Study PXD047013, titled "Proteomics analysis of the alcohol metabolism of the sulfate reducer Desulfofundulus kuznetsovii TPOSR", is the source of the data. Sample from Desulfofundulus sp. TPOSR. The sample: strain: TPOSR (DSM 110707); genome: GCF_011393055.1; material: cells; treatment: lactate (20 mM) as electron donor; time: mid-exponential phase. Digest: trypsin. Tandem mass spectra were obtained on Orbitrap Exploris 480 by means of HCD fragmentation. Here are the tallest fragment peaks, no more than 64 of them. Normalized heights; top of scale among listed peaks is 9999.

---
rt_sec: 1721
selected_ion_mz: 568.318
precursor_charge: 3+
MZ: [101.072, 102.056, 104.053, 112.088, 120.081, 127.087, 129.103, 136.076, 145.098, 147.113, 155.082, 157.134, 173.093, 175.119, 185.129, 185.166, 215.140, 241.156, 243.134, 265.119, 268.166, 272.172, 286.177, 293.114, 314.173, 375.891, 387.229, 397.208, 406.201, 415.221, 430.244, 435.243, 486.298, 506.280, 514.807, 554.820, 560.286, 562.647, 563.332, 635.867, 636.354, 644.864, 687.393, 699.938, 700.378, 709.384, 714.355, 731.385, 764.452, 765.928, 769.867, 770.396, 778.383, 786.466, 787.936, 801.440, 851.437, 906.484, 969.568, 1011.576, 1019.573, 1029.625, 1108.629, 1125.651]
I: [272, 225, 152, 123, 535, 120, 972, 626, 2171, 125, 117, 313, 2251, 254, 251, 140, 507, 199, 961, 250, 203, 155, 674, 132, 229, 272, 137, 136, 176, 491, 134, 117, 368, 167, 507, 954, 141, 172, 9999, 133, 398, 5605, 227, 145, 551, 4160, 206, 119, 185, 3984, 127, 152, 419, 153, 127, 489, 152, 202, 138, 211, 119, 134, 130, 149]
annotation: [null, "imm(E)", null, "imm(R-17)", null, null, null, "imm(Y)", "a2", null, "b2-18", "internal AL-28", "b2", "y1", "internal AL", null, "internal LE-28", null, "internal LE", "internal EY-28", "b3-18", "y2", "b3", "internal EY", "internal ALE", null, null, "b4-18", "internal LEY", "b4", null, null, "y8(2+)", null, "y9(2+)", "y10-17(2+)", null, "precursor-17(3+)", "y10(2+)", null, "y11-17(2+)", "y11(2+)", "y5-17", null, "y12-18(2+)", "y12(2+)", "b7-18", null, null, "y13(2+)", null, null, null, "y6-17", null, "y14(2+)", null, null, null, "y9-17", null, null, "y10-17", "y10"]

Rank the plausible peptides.
TALEYPGPAVLRYPR
Probability correct: 99%

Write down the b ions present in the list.
b2, b3 and b4.

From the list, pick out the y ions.
y1, y2, y8, y9, y10, y11, y12, y13 and y14.